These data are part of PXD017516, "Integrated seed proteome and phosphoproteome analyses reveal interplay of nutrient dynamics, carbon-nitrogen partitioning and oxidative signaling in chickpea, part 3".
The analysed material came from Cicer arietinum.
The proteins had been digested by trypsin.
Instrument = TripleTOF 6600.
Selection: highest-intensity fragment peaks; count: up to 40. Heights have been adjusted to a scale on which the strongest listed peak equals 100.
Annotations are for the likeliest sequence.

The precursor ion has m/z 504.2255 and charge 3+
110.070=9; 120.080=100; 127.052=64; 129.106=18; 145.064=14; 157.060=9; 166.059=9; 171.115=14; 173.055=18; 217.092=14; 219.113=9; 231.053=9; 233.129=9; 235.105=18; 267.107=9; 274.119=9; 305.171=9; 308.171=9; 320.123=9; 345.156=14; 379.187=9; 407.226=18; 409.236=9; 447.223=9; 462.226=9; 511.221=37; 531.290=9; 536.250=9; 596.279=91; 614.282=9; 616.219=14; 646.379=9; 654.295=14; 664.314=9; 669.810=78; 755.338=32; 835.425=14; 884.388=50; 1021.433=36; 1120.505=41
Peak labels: 120.080 imm. F, 596.279 y10++, 669.810 y11++, 884.388 y7, 1120.505 y9, 511.221 y8++, 1021.433 y8, 755.338 y6, 173.055 b2, 407.226 y3, 654.295 y5, 110.070 imm. H, 219.113 internal FA, 267.107 internal HE, 308.171 internal AVH, 320.123 b3
Candidate: GDFAVHETC[Carbamidomethyl]SPYK
Confidence in the match: high
Modifications: carbamidomethylation on C9; Formula: C66H95N17O22S; Calculated mass: 1509.6558 Da; Precursor mass error: -0.8 ppm; Source protein: NADPH-dependent aldo-keto reductase, chloroplastic-like (LOC101499451, A0A1S2XPN0); Location: 293-305; Measured neutral mass: 1509.655 Da